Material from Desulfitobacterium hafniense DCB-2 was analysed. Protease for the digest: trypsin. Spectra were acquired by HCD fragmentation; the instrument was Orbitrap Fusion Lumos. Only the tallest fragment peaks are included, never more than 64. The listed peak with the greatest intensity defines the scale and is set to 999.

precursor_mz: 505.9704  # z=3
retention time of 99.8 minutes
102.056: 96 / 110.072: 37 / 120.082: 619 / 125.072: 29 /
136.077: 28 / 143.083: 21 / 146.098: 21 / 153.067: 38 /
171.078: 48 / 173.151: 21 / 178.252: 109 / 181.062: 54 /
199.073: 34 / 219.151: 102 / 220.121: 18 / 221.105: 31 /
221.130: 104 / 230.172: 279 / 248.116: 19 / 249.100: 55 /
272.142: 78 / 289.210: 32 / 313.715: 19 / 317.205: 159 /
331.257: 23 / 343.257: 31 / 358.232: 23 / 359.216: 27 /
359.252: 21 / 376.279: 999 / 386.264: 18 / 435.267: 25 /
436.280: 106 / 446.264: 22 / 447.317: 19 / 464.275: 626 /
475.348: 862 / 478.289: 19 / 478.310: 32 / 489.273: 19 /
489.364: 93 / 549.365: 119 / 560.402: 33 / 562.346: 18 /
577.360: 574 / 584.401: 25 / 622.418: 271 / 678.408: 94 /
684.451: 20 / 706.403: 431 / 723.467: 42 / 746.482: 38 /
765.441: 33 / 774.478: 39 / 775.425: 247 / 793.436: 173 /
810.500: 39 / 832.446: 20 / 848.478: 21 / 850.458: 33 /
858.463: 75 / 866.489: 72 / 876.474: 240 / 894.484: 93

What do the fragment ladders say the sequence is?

Neutral mass 1514.889 Da (precursor m/z 505.9704, 3+).

y series read C-terminus first; origin at water plus a proton (19.018):
y1 376.279: +357.261 = K(+229.16)
y2 475.348: +99.069 = V
y3 622.418: +147.070 = F
y4 723.467: +101.049 = T
y5 810.500: +87.033 = S
Delta (MH+ - last y): 705.40 = a gap (residues unknown)

From the N-terminus, the b series, with one proton (1.007) as its origin:
b1 317.205: +316.198 = S with the terminal +229.16
b2 464.275: +147.070 = F
b3 577.360: +113.085 = L/I
b4 706.403: +129.043 = E
b5 793.436: +87.033 = S
b6 894.484: +101.048 = T
Remaining mass between the last b ion and MH+ - H2O: 603.40 = a gap (residues unknown)

The assignment is (+229.16)-SFLESTFVK(+229.16), and calculation gives its mass as 1514.875 Da. The steps do not tell L from I, so the letters chosen there are not shown by the ladders.

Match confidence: 0.99
Peak assignments:
| m/z | ion |
|---|---|
| 102.056 | immonium E |
| 120.082 | immonium F |
| 230.172 | whole tag |
| 289.210 | a1 |
| 317.205 | b1 |
| 359.252 | y1-NH3 |
| 376.279 | y1 |
| 436.280 | a2 |
| 446.264 | b2-H2O |
| 464.275 | b2 |
| 475.348 | y2 |
| 549.365 | a3 |
| 577.360 | b3 |
| 622.418 | y3 |
| 678.408 | a4 |
| 706.403 | b4 |
| 723.467 | y4 |
| 765.441 | a5 |
| 775.425 | b5-H2O |
| 793.436 | b5 |
| 810.500 | y5 |
| 866.489 | a6 |
| 876.474 | b6-H2O |
| 894.484 | b6 |